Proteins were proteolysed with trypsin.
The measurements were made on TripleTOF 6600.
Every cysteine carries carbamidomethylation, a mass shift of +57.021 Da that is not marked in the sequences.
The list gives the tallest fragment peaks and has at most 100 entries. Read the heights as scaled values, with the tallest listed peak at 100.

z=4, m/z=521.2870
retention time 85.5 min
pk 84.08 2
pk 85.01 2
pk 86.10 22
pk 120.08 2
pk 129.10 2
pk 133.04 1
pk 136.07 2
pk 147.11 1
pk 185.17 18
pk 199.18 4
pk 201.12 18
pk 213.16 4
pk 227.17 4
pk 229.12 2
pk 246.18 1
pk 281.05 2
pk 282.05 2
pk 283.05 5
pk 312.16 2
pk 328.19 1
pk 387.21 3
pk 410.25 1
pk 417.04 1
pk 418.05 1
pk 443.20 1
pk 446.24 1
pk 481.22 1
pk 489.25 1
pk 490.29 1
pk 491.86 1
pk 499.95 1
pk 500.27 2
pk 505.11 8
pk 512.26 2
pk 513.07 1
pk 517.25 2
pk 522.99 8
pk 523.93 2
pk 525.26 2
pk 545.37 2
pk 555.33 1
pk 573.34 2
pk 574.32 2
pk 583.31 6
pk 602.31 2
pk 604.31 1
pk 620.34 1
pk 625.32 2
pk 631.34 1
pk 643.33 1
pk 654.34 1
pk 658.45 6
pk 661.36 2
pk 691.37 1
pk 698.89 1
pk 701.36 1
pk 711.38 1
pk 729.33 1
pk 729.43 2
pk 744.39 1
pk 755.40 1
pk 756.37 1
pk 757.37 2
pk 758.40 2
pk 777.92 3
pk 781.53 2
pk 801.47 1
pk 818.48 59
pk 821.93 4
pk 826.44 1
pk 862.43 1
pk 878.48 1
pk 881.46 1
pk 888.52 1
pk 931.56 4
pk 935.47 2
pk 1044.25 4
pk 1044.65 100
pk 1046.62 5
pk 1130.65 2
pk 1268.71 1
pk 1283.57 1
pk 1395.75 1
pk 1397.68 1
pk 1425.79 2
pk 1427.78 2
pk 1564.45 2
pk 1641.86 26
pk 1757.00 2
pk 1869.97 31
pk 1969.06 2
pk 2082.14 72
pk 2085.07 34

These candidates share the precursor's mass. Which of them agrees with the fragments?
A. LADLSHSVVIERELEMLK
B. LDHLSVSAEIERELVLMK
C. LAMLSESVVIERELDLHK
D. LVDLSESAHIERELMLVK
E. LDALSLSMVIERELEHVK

Candidate D, LVDLSESAHIERELMLVK. The b and y ion matches total 3 for A, 5 for B, 2 for C, 12 for D and 4 for E.

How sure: 0.99
Fragment annotation: y1 at 147.11, y7 at 888.52, y9 at 1130.65, y12 at 1425.79, y13^2+ at 777.92, y14 at 1641.86, y16 at 1869.97, y17 at 1969.06, b2 at 213.16, b3 at 328.19, b7 at 744.39, b15^2+ at 862.43, y1-H2O at 129.10, y11-NH3^2+ at 661.36, a2 at 185.17, precursor at 2082.14, immonium L/I at 86.10